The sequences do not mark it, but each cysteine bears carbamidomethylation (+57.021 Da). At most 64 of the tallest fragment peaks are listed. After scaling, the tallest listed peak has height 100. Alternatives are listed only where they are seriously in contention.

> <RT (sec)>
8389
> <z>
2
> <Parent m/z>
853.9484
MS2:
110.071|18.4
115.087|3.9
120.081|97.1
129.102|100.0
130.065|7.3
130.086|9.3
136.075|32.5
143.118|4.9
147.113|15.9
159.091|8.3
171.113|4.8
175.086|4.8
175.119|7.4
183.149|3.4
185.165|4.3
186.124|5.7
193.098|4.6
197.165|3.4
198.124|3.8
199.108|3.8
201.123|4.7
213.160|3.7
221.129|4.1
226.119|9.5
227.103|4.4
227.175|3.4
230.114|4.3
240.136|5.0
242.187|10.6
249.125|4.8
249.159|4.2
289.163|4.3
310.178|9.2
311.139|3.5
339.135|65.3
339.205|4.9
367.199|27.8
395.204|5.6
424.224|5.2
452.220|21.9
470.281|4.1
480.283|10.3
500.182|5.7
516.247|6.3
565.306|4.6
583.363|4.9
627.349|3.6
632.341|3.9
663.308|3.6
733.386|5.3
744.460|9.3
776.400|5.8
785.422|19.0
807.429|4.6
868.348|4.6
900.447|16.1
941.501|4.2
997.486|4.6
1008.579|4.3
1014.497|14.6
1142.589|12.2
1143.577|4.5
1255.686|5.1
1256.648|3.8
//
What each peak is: 147.113: y1+, 310.178: y2+, 367.199: y3+, 480.283: y4+, 627.349: y5+, 785.422: y7+, 900.447: y8+, 1014.497: y9+, 1142.589: y10+, 1255.686: y11+, 339.135: b2+, 452.220: b3+, 565.306: b4+, 129.102: y1-H2O+, 130.086: y1-NH3+, 311.139: a2+, 424.224: a3+, 143.118: int(IG-CO), 171.113: int(IG), 221.129: int(TF-CO), 227.175: int(LL), 242.187: int(LK), 249.125: int(TF), 120.081: Imm-F, 136.075: Imm-Y
What it could be:
- [+27.9949]-YFLLKNDGTFIGYK: 0.90
PTMs: formylation on the N-terminus
Formula: C83H119N17O22
Theoretical neutral mass: 1705.8716 Da
Backbone bonds with an ion: 11 of 13
Source protein: RAC-alpha serine/threonine-protein kinase (AKT1, P31749)
Protein's organism: Homo sapiens
Observed mass: 1705.882 Da

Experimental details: The sample was obtained from Homo sapiens. Sample details: strain: HEK293T; material: cells; genotype: HA-AKT1 overexpression; time: 48 h post transfection; extract: HA immunoprecipitation, AKT1 gel band. Protease for the digest: trypsin. The fragmentation method was HCD, and the measurements were made on Orbitrap Fusion Lumos.